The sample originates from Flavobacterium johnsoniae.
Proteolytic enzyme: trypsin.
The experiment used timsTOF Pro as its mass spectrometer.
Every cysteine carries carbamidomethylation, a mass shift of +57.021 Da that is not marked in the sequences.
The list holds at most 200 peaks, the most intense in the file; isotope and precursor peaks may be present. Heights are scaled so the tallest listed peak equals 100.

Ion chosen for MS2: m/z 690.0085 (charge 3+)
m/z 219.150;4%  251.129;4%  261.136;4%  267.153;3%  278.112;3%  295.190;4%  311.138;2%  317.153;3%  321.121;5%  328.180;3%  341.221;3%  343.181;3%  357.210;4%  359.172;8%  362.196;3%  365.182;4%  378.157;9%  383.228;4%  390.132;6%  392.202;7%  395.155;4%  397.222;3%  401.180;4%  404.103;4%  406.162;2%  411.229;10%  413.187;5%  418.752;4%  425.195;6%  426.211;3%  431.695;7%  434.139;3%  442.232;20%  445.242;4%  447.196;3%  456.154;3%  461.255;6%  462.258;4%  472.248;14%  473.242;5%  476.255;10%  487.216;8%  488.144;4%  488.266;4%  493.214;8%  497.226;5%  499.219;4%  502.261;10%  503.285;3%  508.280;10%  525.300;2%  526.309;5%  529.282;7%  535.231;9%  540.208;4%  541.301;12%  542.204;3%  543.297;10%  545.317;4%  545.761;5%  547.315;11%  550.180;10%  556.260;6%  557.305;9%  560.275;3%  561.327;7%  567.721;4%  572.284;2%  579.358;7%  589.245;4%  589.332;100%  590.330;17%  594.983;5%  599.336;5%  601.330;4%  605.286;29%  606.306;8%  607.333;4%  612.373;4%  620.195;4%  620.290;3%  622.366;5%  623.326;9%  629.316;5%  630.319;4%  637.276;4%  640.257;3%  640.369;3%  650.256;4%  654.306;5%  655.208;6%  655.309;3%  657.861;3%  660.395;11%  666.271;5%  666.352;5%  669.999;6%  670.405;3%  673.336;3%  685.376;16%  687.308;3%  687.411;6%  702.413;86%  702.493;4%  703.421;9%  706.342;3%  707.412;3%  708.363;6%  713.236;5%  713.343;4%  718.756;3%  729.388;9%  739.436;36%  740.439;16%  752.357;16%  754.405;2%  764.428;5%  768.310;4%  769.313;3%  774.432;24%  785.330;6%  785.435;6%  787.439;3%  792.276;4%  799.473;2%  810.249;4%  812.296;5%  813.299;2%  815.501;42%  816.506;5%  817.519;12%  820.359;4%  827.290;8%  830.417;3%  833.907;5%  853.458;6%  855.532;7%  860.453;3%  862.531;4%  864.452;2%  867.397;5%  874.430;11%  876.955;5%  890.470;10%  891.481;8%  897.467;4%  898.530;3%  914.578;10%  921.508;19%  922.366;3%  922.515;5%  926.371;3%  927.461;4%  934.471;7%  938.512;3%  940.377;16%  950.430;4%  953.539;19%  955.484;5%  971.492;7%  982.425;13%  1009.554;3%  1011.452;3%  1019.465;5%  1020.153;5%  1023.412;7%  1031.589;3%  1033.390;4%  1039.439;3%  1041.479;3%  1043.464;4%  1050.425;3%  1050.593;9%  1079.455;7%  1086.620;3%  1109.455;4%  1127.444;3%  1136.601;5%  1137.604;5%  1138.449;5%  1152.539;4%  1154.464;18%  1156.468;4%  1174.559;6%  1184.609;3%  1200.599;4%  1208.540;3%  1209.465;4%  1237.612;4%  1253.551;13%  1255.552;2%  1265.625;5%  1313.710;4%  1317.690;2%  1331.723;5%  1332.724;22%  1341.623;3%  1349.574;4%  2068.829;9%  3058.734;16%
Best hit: DVINYFDDGDVLILNNTK
Chance of being right: 99%
Mods: none | Molecular formula: C92H142N22O32 | Monoisotopic mass: 2067.0161 Da | Explained intensity: 31% | Bond coverage: 12 of 17 | Observed mass: 2067.004 Da
Assigned peaks:
ion	m/z
int(ILN)	341.221
b4-NH3	425.195
b4	442.232
y4	476.255
int(NYFD)	540.208
y5	589.332
y5 isotope	590.330
y11++	601.330
b5	605.286
y6-NH3	685.376
y6	702.413
y6 isotope	703.421
b6	752.357
y7	815.501
y7 isotope	816.506
b7	867.397
y8	914.578
y16++	927.461
b8	982.425
b9	1039.439
y10	1086.620
b10	1154.464
y11-NH3	1184.609
b11	1253.551
b12-NH3	1349.574
Probably co-isolated: VKTDVPVPVDVFNIADITK/3 at m/z 690.72, with b6 640.369, y6 660.395, b7 739.436, y8 921.508, b10 1050.593, y12 1331.723